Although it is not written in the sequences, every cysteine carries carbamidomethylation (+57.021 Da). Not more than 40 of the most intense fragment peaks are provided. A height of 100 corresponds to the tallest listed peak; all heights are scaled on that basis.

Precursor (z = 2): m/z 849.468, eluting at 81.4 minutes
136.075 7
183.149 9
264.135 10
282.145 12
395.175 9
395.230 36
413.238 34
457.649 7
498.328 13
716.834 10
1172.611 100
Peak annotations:
y12	1172.611
b4	413.238
b4-H2O	395.230
a2	183.149
Interpretation: LPTTLPEAAGTVGELTK (tentative, 60%)

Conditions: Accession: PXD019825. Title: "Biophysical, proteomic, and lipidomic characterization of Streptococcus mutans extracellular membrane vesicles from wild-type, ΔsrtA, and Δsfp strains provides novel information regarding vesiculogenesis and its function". The sample comes from Streptococcus mutans serotype C. Experimental condition: material: cytoplasmic membrane; medium: Terleckyj defined medium; genotype: srtA deletion. The proteins were cleaved with trypsin. Acquired on Q Exactive HF.